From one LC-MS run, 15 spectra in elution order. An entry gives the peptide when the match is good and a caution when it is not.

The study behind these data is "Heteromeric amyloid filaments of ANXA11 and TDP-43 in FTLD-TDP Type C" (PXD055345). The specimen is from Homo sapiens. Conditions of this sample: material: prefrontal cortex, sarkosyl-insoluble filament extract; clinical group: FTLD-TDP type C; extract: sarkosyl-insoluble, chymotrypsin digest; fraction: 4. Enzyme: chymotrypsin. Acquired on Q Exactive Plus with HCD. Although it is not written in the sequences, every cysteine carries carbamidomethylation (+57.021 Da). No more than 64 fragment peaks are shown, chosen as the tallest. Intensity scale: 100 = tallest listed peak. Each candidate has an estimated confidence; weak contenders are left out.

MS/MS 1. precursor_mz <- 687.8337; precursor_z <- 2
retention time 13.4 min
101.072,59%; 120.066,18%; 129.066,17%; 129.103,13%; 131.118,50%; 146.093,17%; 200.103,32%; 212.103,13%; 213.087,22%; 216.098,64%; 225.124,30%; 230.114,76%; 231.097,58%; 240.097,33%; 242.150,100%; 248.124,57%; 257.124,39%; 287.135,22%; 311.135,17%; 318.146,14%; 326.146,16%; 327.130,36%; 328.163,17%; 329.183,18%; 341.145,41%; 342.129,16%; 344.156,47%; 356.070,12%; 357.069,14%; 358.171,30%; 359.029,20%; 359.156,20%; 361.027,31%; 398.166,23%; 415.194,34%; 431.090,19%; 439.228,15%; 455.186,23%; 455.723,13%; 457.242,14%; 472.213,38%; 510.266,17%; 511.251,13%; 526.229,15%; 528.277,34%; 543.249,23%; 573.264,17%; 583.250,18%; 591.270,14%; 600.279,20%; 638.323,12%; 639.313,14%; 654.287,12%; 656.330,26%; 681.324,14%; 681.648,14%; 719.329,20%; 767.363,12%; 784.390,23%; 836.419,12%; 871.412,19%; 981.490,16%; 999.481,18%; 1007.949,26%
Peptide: LQSQAQQSGAQQT
Confidence: secure, 99%
Competing matches: none in contention
Monoisotopic mass: 1373.6535 Da
Protein's organism: Homo sapiens
Measured neutral mass: 1373.653 Da
Peptide ends: one end was not made by the enzyme
Peak labels:
120.066: y1
248.124: y2
591.270: y6
719.329: y7
242.150: b2
329.183: b3
457.242: b4
528.277: b5
656.330: b6
784.390: b7
871.412: b8
999.481: b10
230.114: y2-H2O
231.097: y2-NH3
358.171: y3-H2O
359.156: y3-NH3
573.264: y6-H2O
225.124: b2-NH3
439.228: b4-H2O
510.266: b5-H2O
511.251: b5-NH3
638.323: b6-H2O
639.313: b6-NH3
767.363: b7-NH3
981.490: b10-H2O
129.066: int(GA)
200.103: int(QA)
216.098: int(QS)
257.124: int(QQ)
287.135: int(SQA)
326.146: int(QSQ-H2O)
328.163: int(QAQ)
344.156: int(QSQ)
415.194: int(QSQA)
101.072: Q immonium

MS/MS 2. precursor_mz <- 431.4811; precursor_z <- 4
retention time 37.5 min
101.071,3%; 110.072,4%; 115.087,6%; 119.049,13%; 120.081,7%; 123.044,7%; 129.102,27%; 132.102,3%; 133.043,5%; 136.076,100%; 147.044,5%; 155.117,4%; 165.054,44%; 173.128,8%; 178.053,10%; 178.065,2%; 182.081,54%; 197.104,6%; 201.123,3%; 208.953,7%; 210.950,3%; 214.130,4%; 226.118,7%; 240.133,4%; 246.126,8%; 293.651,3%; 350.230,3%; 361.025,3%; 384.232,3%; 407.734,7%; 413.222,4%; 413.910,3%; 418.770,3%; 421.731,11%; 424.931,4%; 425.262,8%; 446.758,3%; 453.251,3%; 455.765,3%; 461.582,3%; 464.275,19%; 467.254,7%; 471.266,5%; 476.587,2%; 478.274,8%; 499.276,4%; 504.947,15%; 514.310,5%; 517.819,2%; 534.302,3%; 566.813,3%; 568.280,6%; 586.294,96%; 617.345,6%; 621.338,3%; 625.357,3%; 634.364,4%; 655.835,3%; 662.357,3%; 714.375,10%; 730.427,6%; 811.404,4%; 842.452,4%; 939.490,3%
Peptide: GRLGSDPQKKTVCIY as its M+1 isotope
Confidence: secure, 99%
Competing matches: none in contention
Monoisotopic mass: 1720.8930 Da
Protein's organism: Homo sapiens
Measured neutral mass: 1721.895 Da (M+1 peak)
Peak labels:
182.081: y1
214.130: b2
384.232: b4
471.266: b5
586.294: b6
293.651: b6^2+
811.404: b8
534.302: b10^2+
634.364: b12^2+
714.375: b13^2+
476.587: b13^3+
197.104: b2-NH3
453.251: b5-H2O
568.280: b6-H2O
625.357: b12-H2O^2+
173.128: int(TV-CO)
201.123: int(TV)
226.118: int(PQ)
101.071: Q immonium
133.043: C(cam) immonium
136.076: Y immonium

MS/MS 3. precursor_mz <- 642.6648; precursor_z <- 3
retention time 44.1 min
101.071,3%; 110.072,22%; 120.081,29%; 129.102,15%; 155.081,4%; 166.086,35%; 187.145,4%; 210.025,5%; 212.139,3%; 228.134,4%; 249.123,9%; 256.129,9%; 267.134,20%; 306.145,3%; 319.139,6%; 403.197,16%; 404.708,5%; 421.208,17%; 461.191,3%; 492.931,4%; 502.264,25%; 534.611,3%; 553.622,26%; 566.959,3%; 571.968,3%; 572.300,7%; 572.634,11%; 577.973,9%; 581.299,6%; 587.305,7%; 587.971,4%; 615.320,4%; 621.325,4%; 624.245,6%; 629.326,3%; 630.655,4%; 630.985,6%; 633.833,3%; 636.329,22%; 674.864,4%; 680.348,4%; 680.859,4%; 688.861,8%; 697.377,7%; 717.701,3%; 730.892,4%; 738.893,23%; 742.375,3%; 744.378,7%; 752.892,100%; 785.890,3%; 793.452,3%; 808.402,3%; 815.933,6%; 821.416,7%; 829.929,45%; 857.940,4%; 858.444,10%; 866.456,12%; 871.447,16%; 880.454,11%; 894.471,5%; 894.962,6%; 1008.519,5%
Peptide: HKEREQPPRFAQPGTF as its M+1 isotope
Confidence: probable, 90%
Competing matches: none in contention
Monoisotopic mass: 1923.9704 Da
Protein's organism: Homo sapiens
Measured neutral mass: 1924.973 Da (M+1 peak)
Peak labels:
166.086: y1
267.134: y2
421.208: y4
894.471: y15^2+
680.348: b5
808.402: b6
404.708: b6^2+
688.861: b11^2+
752.892: b12^2+
829.929: b14^2+
880.454: b15^2+
249.123: y2-H2O
306.145: y3-H2O
403.197: y4-H2O
744.378: b12-NH3^2+
821.416: b14-NH3^2+
871.447: b15-H2O^2+
636.329: prec-H2O^3+
155.081: int(PG)
256.129: int(PGT)
697.377: int(PPRFAQ)
101.071: Q immonium
110.072: H immonium
120.081: F immonium

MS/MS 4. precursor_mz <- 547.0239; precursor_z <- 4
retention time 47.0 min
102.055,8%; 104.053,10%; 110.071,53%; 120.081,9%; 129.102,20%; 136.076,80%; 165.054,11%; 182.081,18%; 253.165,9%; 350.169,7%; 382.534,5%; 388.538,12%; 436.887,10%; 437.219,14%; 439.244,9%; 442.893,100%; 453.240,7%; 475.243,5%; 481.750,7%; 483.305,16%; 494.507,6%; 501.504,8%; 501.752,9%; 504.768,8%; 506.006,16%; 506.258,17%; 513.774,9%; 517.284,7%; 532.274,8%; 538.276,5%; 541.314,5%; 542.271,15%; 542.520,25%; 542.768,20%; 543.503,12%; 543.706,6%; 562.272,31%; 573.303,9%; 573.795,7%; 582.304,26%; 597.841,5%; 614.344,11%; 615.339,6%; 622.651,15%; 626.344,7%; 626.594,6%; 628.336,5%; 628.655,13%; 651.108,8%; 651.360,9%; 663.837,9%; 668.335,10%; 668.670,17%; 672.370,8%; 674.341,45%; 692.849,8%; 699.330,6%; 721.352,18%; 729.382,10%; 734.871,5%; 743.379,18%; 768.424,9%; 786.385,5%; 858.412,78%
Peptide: IRVNMEDLREQTHSRHY as its M+1 isotope
Confidence: secure, 99%
Competing matches: none in contention
Monoisotopic mass: 2183.0654 Da
Protein's organism: Homo sapiens
Measured neutral mass: 2184.066 Da (M+1 peak)
Peak labels:
182.081: y1
475.243: y3
562.272: y4
699.330: y5
350.169: y5^2+
663.837: y10^2+
442.893: y10^3+
721.352: y11^2+
483.305: b4
614.344: b5
743.379: b6
858.412: b7
692.849: b11^2+
622.651: b15^3+
668.335: b16^3+
253.165: b2-NH3
734.871: b12-NH3^2+
542.271: prec-H2O^4+
542.520: prec-NH3^4+
102.055: E immonium
104.053: M immonium
110.071: H immonium
136.076: Y immonium
542.768: prec-NH3^4+ isotope
668.670: b16^3+ isotope

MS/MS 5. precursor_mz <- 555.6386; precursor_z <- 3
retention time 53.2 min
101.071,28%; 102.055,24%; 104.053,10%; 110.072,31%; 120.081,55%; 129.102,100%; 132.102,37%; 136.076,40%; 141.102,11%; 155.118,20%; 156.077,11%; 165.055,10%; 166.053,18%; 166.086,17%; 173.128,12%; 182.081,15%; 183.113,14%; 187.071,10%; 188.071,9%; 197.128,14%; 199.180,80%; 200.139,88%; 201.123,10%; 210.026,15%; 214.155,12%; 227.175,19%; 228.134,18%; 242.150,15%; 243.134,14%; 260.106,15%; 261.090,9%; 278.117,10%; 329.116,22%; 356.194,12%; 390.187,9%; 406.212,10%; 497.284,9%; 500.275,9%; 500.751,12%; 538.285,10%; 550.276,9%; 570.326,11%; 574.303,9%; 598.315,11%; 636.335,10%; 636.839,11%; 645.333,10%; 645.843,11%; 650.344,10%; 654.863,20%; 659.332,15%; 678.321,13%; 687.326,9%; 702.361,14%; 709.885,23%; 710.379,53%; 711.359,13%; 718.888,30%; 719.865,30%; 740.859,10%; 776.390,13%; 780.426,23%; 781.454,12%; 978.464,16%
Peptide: NIQLSDSKKKLQDF as its M+1 isotope
Confidence: probable, 90%
Competing matches: none in contention
Monoisotopic mass: 1662.8941 Da
Protein's organism: Homo sapiens
Measured neutral mass: 1663.894 Da (M+1 peak)
Peak labels:
166.086: y1
650.344: y5
497.284: y8^2+
598.315: y10^2+
654.863: y11^2+
718.888: y12^2+
228.134: b2
356.194: b3
709.885: y12-H2O^2+
710.379: y12-NH3^2+
200.139: a2
101.071: Q immonium
120.081: F immonium

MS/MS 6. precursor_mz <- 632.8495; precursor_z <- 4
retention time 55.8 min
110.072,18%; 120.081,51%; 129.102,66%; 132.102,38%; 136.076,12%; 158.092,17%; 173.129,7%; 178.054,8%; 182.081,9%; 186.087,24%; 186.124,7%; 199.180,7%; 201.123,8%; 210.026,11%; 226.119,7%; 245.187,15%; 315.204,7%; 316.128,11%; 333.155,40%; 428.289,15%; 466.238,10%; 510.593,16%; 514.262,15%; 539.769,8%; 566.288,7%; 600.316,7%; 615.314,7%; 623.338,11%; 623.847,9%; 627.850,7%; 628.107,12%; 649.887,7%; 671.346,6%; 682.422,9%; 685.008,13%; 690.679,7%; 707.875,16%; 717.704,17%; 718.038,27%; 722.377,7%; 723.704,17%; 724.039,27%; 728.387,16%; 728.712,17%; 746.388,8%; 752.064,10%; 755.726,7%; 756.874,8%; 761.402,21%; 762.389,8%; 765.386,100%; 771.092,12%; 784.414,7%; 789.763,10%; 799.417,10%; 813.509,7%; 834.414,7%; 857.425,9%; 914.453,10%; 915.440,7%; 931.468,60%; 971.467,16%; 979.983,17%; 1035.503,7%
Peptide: STSKRITRPGNTDDPSGGNKVLLL as its M+2 isotope
Confidence: probable, 90%
Competing matches: none in contention
Monoisotopic mass: 2525.3562 Da
Protein's organism: Homo sapiens
Measured neutral mass: 2527.369 Da (M+2 peak)
Peak labels:
132.102: y1
245.187: y2
813.509: y8
707.875: b13^2+
765.386: b14^2+
510.593: b14^3+
857.425: b16^2+
914.453: b18^2+
971.467: b19^2+
1035.503: b20^2+
690.679: b20^3+
723.704: b21^3+
761.402: b22^3+
756.874: b14-NH3^2+
627.850: prec-H2O^4+
628.107: prec-H2O^4+ isotope
724.039: b21^3+ isotope

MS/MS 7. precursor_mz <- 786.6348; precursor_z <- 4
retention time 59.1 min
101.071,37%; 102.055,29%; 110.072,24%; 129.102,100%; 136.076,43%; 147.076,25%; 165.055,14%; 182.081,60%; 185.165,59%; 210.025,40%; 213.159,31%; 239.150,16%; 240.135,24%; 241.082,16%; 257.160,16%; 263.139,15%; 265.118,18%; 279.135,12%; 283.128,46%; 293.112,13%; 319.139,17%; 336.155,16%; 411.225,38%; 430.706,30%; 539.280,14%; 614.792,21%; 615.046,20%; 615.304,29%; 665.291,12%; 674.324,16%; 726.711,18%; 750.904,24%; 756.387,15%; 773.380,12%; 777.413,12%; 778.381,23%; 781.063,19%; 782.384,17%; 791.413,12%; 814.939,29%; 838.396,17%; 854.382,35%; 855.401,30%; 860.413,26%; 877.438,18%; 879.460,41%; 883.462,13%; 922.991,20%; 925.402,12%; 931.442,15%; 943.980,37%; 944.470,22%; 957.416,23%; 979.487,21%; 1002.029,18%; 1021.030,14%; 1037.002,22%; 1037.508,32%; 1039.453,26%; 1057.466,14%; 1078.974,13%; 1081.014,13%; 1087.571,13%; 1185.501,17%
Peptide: IVPRSAKNVAAYTEQEEADSQGCVQKTY as its M+1 isotope
Confidence: probable, 90%
Competing matches: none in contention
Monoisotopic mass: 3141.5037 Da
Protein's organism: Homo sapiens
Measured neutral mass: 3142.510 Da (M+1 peak)
Peak labels:
182.081: y1
283.128: y2
411.225: y3
539.280: y4
855.401: y7
1185.501: y10
213.159: b2
750.904: b14^2+
814.939: b15^2+
879.460: b16^2+
943.980: b17^2+
979.487: b18^2+
1037.002: b19^2+
782.384: b22^3+
265.118: y2-H2O
185.165: a2
336.155: int(AYT)
101.071: Q immonium
102.055: E immonium
136.076: Y immonium
1037.508: b19^2+ isotope

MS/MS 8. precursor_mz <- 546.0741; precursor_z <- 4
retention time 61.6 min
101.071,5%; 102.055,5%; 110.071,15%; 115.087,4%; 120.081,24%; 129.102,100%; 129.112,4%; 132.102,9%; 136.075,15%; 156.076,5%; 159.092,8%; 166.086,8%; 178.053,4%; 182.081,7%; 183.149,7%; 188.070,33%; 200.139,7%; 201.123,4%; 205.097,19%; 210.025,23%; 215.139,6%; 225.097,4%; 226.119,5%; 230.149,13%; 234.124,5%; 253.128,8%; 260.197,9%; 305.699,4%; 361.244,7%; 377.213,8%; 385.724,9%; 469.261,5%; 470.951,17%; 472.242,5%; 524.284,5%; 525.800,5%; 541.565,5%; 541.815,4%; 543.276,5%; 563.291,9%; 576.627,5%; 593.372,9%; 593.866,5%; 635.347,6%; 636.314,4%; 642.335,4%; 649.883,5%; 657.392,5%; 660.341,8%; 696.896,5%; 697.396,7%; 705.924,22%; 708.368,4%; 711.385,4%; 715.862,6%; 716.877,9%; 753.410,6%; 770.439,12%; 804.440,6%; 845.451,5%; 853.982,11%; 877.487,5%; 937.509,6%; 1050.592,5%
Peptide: KVAKEVDPQGQRTIGVITKL as its M+1 isotope
Confidence: probable, 90%
Competing matches: none in contention
Monoisotopic mass: 2179.2689 Da
Protein's organism: Homo sapiens
Measured neutral mass: 2180.267 Da (M+1 peak)
Peak labels:
132.102: y1
260.197: y2
361.244: y3
593.372: y11^2+
657.392: y12^2+
705.924: y13^2+
470.951: y13^3+
877.487: y16^2+
770.439: b7
385.724: b7^2+
804.440: b15^2+
853.982: b16^2+
753.410: b7-NH3
377.213: b7-NH3^2+
541.565: prec-NH3^4+
472.242: int(KEVD)
101.071: Q immonium
102.055: E immonium
129.112: R immonium
541.815: prec-NH3^4+ isotope

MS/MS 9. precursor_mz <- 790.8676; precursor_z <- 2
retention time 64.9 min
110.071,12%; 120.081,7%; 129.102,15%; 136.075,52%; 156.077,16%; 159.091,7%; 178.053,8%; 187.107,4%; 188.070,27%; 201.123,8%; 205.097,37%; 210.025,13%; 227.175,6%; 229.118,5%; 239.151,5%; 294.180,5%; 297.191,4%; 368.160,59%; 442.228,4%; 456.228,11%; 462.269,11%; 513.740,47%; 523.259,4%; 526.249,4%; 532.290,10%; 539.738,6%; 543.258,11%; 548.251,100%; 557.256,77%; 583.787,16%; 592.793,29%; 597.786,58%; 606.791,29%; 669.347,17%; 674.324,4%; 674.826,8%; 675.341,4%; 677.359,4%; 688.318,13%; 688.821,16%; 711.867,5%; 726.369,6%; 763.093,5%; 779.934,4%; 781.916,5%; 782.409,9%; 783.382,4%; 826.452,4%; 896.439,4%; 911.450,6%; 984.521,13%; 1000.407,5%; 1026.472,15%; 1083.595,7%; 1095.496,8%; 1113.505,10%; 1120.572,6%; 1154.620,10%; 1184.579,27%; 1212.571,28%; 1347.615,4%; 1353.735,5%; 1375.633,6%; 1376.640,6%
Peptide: VRFEHGGQDSVYW as its M+1 isotope
Confidence: secure, 99%
Competing matches: none in contention
Monoisotopic mass: 1578.7215 Da
Protein's organism: Homo sapiens
Measured neutral mass: 1579.721 Da (M+1 peak)
Peak labels:
205.097: y1
368.160: y2
532.290: b4
669.347: b5
726.369: b6
783.382: b7
911.450: b8
456.228: b8^2+
1026.472: b9
513.740: b9^2+
1113.505: b10
557.256: b10^2+
1212.571: b11
606.791: b11^2+
1375.633: b12
688.318: b12^2+
239.151: b2-NH3
1095.496: b10-H2O
548.251: b10-H2O^2+
597.786: b11-H2O^2+
1184.579: a11
187.107: int(SV)
110.071: H immonium
120.081: F immonium
136.075: Y immonium
159.091: W immonium
688.821: b12^2+ isotope
1376.640: b12 isotope

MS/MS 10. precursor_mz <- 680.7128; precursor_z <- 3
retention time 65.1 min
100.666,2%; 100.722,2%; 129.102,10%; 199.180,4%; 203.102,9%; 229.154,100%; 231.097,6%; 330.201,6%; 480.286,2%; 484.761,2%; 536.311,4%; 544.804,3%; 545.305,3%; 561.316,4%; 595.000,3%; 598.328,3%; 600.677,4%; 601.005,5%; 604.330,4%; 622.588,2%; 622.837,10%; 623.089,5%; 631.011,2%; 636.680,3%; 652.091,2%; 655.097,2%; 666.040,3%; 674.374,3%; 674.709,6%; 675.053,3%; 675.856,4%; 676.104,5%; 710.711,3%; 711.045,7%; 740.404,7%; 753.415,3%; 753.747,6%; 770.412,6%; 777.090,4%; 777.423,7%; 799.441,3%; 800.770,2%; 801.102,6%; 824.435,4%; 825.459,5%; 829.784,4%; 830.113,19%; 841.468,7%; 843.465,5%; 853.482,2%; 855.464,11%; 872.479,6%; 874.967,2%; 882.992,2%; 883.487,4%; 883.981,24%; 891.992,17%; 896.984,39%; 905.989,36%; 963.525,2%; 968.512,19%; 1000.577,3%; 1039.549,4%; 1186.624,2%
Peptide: LLDRGGQIDAKTRDGLTPL as its M+1 isotope
Confidence: secure, 99%
Competing matches: none in contention
Monoisotopic mass: 2038.1171 Da
Protein's organism: Homo sapiens
Measured neutral mass: 2039.117 Da (M+1 peak)
Peak labels:
229.154: y2
330.201: y3
872.479: y8
1000.577: y9
536.311: y10^2+
963.525: y18^2+
740.404: b7
853.482: b8
968.512: b9
484.761: b9^2+
1039.549: b10
770.412: b14^2+
855.464: b16^2+
905.989: b17^2+
753.415: y7-H2O
480.286: b4-H2O
896.984: b17-H2O^2+
199.180: a2
674.374: prec-H2O^3+
674.709: prec-H2O^3+ isotope

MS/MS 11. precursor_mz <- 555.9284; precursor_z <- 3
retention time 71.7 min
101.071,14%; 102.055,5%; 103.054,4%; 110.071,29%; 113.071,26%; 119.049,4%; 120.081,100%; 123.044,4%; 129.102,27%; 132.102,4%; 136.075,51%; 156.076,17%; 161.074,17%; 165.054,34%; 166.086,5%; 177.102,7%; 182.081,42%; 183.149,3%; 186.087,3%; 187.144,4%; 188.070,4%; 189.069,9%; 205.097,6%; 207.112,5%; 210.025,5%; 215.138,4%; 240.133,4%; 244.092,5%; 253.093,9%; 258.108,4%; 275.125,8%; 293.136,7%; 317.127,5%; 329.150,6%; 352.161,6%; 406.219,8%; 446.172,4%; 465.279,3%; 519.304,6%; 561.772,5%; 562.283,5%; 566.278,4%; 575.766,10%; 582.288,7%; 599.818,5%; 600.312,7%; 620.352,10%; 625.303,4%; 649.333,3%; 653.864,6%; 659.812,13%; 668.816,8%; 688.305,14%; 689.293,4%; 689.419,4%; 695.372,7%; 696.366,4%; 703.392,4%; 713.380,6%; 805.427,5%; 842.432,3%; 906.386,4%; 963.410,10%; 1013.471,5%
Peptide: GMQEKNPIDHVSFY as its M+1 isotope
Confidence: secure, 99%
Competing matches: none in contention
Monoisotopic mass: 1663.7664 Da
Protein's organism: Homo sapiens
Measured neutral mass: 1664.763 Da (M+1 peak)
Peak labels:
182.081: y1
329.150: y2
189.069: b2
317.127: b3
446.172: b4
688.305: b6
1013.471: b9
575.766: b10^2+
625.303: b11^2+
668.816: b12^2+
659.812: b12-H2O^2+
161.074: a2
253.093: int(DH)
258.108: int(QE)
352.161: int(DHV)
649.333: int(PIDHVS)
101.071: Q immonium
102.055: E immonium
110.071: H immonium
120.081: F immonium
136.075: Y immonium

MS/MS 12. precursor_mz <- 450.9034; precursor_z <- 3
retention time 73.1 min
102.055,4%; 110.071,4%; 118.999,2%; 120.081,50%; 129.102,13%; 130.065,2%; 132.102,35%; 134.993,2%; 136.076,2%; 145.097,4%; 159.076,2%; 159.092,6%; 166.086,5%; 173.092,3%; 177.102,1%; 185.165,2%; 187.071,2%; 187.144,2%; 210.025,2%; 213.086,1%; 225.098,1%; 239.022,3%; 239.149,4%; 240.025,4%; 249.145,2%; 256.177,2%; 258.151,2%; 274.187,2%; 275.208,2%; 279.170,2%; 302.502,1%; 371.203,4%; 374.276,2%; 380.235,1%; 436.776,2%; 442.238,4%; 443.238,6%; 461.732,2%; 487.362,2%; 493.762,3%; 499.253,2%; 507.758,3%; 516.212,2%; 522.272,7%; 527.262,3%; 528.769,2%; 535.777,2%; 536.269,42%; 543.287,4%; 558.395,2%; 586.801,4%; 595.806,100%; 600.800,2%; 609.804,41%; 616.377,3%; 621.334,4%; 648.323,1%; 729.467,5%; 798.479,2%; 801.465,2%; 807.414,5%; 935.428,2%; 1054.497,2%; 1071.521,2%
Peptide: VRDATWREGFL as its M+1 isotope
Confidence: secure, 99%
Competing matches: none in contention
Monoisotopic mass: 1348.6888 Da
Protein's organism: Homo sapiens
Measured neutral mass: 1349.688 Da (M+1 peak)
Peak labels:
132.102: y1
279.170: y2
621.334: y5
807.414: y6
256.177: b2
371.203: b3
442.238: b4
543.287: b5
443.238: b7^2+
507.758: b8^2+
536.269: b9^2+
609.804: b10^2+
239.149: b2-NH3
120.081: b2-NH3^2+
177.102: b3-H2O^2+
1054.497: b9-NH3
527.262: b9-H2O^2+
600.800: b10-H2O^2+
145.097: int(AT-CO)
159.076: int(DA-CO)
173.092: int(AT)
187.071: int(DA)
102.055: E immonium
159.092: W immonium

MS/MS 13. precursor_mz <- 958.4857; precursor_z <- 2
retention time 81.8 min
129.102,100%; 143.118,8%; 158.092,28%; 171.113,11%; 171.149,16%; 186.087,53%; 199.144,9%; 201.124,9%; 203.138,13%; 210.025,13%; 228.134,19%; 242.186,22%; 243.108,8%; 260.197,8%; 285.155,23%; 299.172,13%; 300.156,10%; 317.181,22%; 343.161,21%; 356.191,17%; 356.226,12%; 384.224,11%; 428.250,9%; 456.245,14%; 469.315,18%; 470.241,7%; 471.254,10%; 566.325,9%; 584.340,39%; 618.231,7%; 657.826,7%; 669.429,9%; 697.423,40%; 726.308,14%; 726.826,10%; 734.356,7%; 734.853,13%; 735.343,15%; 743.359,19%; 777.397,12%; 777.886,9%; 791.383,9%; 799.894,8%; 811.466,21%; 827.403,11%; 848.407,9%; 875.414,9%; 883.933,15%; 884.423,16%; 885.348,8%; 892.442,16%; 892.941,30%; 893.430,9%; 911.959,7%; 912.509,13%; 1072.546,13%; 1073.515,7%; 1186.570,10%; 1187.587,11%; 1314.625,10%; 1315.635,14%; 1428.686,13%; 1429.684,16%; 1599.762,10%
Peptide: LKGGIDINTCNQNGLNAL as its M+1 isotope
Confidence: secure, 98%
Competing matches: none in contention
Monoisotopic mass: 1913.9629 Da
Protein's organism: Homo sapiens
Measured neutral mass: 1914.957 Da (M+1 peak)
Peak labels:
203.138: y2
317.181: y3
242.186: b2
356.226: b4
469.315: b5
584.340: b6
697.423: b7
811.466: b8
912.509: b9
1072.546: b10
1186.570: b11
657.826: b12^2+
1428.686: b13
743.359: b14^2+
799.894: b15^2+
892.442: b17^2+
299.172: y3-H2O
300.156: y3-NH3
1599.762: y15-NH3
892.941: y17-NH3^2+
566.325: b6-H2O
734.356: b14-H2O^2+
734.853: b14-NH3^2+
791.383: b15-NH3^2+
848.407: b16-NH3^2+
883.933: b17-NH3^2+
669.429: a7
143.118: int(GI-CO)
158.092: int(NA-CO)
171.113: int(GI)
186.087: int(NA)
228.134: int(IN)
243.108: int(NQ)
285.155: int(NGL)
343.161: int(DIN)
356.191: int(GLNA)
456.245: int(IDIN)
1429.684: b13 isotope

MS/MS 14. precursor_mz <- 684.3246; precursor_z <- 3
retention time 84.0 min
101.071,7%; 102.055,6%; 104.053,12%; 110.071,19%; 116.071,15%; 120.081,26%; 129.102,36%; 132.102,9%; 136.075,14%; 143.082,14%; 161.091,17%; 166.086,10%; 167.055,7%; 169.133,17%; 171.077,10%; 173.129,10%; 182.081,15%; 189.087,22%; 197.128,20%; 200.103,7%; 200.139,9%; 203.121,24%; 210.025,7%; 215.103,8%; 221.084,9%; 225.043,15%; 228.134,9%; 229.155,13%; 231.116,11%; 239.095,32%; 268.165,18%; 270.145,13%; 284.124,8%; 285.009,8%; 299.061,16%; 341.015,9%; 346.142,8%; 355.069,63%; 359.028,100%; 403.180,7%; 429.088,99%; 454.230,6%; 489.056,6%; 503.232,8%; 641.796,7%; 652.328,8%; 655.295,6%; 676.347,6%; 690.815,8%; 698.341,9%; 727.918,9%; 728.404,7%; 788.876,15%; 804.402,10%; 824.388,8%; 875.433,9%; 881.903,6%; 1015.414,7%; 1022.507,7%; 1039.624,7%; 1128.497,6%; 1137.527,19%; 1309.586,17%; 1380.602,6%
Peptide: STVDAPVAPSDKGMDHFLY as its M+1 isotope
Confidence: probable, 90%
Competing matches: none in contention
Monoisotopic mass: 2048.9513 Da
Protein's organism: Homo sapiens
Measured neutral mass: 2049.952 Da (M+1 peak)
Peak labels:
182.081: y1
1309.586: y11
655.295: y11^2+
1380.602: y12
690.815: y12^2+
788.876: y14^2+
824.388: y15^2+
881.903: y16^2+
189.087: b2
403.180: b4
171.077: b2-H2O
270.145: b3-H2O
652.328: b7-H2O
161.091: a2
268.165: int(APV)
284.124: int(DAP)
104.053: M immonium
110.071: H immonium
120.081: F immonium
136.075: Y immonium

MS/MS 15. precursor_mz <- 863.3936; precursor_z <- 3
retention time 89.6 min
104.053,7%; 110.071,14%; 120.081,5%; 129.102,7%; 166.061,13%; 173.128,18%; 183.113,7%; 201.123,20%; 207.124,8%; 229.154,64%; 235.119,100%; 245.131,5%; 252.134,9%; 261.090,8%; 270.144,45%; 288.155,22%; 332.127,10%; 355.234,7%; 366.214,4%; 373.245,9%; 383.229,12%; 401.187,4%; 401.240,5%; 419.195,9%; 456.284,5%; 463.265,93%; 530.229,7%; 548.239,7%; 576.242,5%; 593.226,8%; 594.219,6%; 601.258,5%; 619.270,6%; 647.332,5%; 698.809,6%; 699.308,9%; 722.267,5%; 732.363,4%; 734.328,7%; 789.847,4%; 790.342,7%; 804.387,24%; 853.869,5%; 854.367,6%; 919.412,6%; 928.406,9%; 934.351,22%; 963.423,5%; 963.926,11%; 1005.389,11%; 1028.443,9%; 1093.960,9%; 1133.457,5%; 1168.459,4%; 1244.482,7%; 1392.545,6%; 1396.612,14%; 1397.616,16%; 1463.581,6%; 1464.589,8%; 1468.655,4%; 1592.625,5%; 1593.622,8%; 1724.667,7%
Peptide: ISSLMEAMQQAPDGAHDPEDPHPL as its M+2 isotope
Confidence: favoured, 75%
Competing matches: ISSLMEAMQQ(deam)APDGAHDPEDPHPL as its M+1 isotope, outside chance, 15%; ISSLMEAMQ(deam)QAPDGAHDPEDPHPL as its M+1 isotope, outside chance, 10%
The extra dalton could be deamidation or an isotope peak.
Protein's organism: Homo sapiens
Measured neutral mass: 2587.159 Da (M+2 peak)
Peak labels, assuming the first:
229.154: y2
366.214: y3
463.265: y4
804.387: y7
919.412: y8
1396.612: y13
698.809: y13^2+
734.328: y14^2+
963.423: y18^2+
201.123: b2
288.155: b3
401.240: b4
732.363: b7
789.847: y15-NH3^2+
853.869: y16-NH3^2+
183.113: b2-H2O
270.144: b3-H2O
383.229: b4-H2O
173.128: a2
373.245: a4
207.124: int(PH-CO)
235.119: int(PH)
245.131: int(LM)
261.090: int(ME)
332.127: int(MEA)
419.195: int(SSLM)
576.242: int(PEDPH)
593.226: int(PDGAHD)
104.053: M immonium
110.071: H immonium
699.308: y13^2+ isotope
790.342: y15-NH3^2+ isotope
854.367: y16-NH3^2+ isotope
963.926: y18^2+ isotope
1397.616: y13 isotope